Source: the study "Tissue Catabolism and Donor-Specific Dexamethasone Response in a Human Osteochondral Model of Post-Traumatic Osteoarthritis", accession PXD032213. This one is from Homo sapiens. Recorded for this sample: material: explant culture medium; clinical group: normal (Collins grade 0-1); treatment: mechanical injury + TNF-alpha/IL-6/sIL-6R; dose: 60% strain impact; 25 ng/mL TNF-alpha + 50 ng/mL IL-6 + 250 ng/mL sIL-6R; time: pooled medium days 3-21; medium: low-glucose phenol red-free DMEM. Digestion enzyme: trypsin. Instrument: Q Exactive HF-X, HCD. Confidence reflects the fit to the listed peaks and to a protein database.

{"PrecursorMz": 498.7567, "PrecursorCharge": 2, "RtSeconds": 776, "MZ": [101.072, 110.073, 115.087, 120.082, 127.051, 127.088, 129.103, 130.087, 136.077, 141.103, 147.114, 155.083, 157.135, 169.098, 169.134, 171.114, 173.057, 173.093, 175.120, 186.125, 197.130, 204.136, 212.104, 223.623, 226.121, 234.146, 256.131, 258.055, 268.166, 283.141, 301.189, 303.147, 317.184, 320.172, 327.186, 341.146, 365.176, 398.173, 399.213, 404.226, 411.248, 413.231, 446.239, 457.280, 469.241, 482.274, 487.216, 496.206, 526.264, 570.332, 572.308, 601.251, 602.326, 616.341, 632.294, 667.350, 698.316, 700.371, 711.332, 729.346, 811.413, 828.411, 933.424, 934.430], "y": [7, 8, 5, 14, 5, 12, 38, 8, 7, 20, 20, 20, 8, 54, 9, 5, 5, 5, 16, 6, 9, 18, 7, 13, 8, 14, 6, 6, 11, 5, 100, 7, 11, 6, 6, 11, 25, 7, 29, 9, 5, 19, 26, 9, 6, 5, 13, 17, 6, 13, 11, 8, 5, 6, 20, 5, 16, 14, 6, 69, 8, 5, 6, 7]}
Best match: APVPPGEDSK (0.99)
PTMs: none
Calculated monoisotopic mass: 995.4924 Da
Share of listed intensity explained: 35%
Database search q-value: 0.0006
From protein: Interleukin-6 (IL6, P05231)
Location: 28-37
Taxon: Homo sapiens
Measured neutral mass: 995.499 Da
Assigned peaks:
129.10 → y1-H2O+
130.09 → y1-NH3+
141.10 → a2+
147.11 → y1+
169.10 → b2+
234.15 → y2+
268.17 → b3+
365.18 → y7++
496.21 → int(PPGED)
632.29 → y6+
711.33 → y7-H2O+
729.35 → y7+
828.41 → y8+